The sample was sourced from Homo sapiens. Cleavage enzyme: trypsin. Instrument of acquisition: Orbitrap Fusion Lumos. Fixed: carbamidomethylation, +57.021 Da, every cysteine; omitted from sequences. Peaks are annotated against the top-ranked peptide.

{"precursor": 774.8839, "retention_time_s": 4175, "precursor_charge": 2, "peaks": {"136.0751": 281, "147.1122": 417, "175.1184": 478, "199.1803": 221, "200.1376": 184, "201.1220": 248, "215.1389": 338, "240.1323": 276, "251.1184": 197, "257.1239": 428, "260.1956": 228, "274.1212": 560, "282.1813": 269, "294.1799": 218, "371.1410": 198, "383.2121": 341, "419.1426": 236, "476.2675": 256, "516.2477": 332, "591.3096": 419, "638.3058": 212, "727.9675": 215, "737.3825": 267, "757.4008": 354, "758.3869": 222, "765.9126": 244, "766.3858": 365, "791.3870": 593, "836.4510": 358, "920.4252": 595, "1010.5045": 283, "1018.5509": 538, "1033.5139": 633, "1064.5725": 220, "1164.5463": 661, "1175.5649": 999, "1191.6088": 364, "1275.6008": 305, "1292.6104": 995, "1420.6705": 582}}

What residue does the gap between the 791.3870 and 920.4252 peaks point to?
The two peaks differ by 129.0382; this matches glutamate (E), residue mass 129.0426.

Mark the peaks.
175.1184 [y1], 476.2675 [y4], 791.3870 [y6], 920.4252 [y7], 1033.5139 [y8], 1164.5463 [y9], 1292.6104 [y10], 1420.6705 [y11], 758.3869 [b6], 1275.6008 [b10], 638.3058 [b10(2+)], 240.1323 [b2-NH3], 766.3858 [prec-NH3(2+)], 257.1239 [internal QQ]

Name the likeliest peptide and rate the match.
KQQMLEWEMAVR - confident, 99%

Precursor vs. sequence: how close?
Calculated m/z: 774.8867; error: -3.6 ppm.

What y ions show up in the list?
y1, y4, y6, y7, y8, y9, y10 and y11.